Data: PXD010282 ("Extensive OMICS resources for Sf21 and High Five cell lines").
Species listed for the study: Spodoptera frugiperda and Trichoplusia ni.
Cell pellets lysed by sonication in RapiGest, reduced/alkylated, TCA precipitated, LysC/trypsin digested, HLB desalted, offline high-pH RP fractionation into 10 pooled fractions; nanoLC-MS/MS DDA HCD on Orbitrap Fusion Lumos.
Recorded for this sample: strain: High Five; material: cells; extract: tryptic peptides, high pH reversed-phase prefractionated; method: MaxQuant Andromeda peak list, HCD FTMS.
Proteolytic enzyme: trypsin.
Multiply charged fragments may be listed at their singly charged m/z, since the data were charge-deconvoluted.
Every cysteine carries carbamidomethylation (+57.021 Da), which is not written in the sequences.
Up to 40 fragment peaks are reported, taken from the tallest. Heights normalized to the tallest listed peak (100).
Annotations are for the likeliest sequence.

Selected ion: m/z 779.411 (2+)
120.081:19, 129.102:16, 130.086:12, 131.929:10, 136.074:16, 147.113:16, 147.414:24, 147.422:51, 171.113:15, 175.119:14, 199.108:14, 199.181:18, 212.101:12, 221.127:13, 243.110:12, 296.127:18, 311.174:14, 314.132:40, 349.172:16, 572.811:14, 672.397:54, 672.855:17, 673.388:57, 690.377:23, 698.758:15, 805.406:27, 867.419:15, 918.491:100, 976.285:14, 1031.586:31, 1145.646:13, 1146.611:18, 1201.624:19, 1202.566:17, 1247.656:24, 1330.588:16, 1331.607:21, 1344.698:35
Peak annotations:
ion	m/z
y1-H2O	129.10
y1-NH3	130.09
y1	147.11
b3	311.17
y13++	672.86
y7	690.38
y8	805.41
y9	918.49
y10	1031.59
y11	1146.61
y12	1247.66
y13	1344.70
Plausible peptides:
1. VNPTDILDSGSQAIK (confidence 99%)
Elemental formula: C66H112N18O25
Bonds covered: 8 of 14
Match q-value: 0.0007
Measured neutral mass: 1556.807 Da
Order not fixed by the main ion series: V1-N2, S9-I14